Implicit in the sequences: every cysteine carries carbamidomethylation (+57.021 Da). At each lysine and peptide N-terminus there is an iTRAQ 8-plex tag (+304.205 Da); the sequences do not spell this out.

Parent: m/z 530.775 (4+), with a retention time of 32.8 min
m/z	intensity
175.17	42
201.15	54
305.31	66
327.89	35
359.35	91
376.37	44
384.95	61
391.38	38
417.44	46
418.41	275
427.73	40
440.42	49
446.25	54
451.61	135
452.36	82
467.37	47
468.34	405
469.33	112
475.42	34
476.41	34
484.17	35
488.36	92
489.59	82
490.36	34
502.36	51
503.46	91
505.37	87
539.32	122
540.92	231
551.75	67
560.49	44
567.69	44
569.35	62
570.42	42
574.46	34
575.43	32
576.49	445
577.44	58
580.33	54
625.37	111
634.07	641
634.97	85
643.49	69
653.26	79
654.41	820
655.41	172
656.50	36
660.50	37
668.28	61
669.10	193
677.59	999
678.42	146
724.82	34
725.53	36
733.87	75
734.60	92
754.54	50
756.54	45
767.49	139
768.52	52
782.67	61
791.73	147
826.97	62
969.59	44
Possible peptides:
  YADLSDAANRNHEALR: near certain
Modified residues: only the fixed ones
Chemical formula: C82[13C]7H142N29[15N]O30
Explained intensity: 64%
Backbone bonds with an ion: 12 of 15
Peak labels:
* 175.17 = y1
* 359.35 = y3
* 440.42 = a1
* 468.34 = b1
* 469.33 = b1 M+1
* 488.36 = y4
* 505.37 = y8(2+)
* 539.32 = b2
* 540.92 = y9(2+)
* 576.49 = y10(2+)
* 625.37 = y5
* 634.07 = y11(2+)
* 654.41 = b3
* 655.41 = b3 M+1
* 677.59 = y12(2+)
* 733.87 = y13(2+)
* 767.49 = b4
* 768.52 = b4 M+1
* 791.73 = y14(2+)
* 826.97 = y15(2+)
* 969.59 = b6

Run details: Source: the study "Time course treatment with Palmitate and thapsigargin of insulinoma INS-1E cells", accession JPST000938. The sample was taken from Rattus rattus. Experimental condition: material: INS-1E insulinoma cells; strain: INS-1E. Digest: trypsin. The fragmentation method was CID, and the measurements were made on LTQ Orbitrap Velos. Low-resolution MS/MS; allow 0.5 m/z on fragment masses.